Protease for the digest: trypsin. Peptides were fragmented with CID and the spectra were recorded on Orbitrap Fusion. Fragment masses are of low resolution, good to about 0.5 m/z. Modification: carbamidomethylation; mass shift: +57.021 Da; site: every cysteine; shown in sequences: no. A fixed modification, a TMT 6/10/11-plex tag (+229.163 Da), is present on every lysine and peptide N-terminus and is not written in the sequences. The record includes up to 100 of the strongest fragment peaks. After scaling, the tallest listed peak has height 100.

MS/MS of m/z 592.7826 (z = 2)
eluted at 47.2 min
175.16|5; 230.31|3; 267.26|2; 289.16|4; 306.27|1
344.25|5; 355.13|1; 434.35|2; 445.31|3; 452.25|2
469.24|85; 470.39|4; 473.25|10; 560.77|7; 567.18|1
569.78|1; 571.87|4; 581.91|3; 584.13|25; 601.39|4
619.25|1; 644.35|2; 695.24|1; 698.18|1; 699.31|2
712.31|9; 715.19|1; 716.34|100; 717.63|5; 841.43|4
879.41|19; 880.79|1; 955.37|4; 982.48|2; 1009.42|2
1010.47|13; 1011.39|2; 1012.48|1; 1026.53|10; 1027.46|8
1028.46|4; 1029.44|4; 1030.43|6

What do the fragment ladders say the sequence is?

Precursor m/z 592.7826 at 2+ works out to 1183.551 Da neutral mass.

Here is the y series, read from the C-terminus and starting from water plus a proton (19.018):
y1 175.16: +156.14 = R
y3 469.24: +294.08 = a mass that would fit F + F, or F + M(+15.99), or M + Y, or M(+15.99) + M(+15.99)
y5 712.31: +243.07 = a mass that would fit D + Q, or E + N, or G + W, or R + S
y6 841.43: +129.12 = E
From the last y ion up to MH+: 343.13 = N with the terminal +229.16

b series read N-terminus first; origin at a proton (1.007):
b1 344.25: +343.24 = N with the terminal +229.16
b2 473.25: +129.00 = E
b3 601.39: +128.14 = Q
b4 716.34: +114.95 = D
b5 879.41: +163.07 = Y
b6 1010.47: +131.06 = M
From: last b ion; to: whole peptide (MH+ - H2O); difference: 156.08 = R

The matching peptide is NEQDYMR; 1183.549 Da is its calculated mass.

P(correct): 0.99
Matched peaks: 175.16 (y1+); 469.24 (y3+); 712.31 (y5+); 841.43 (y6+); 344.25 (b1+); 473.25 (b2+); 601.39 (b3+); 716.34 (b4+); 879.41 (b5+); 1010.47 (b6+); 289.16 (y2-NH3+); 452.25 (y3-NH3+); 699.31 (b4-NH3+); 445.31 (a2+); 470.39 (y3+ M+1); 1011.39 (b6+ M+1)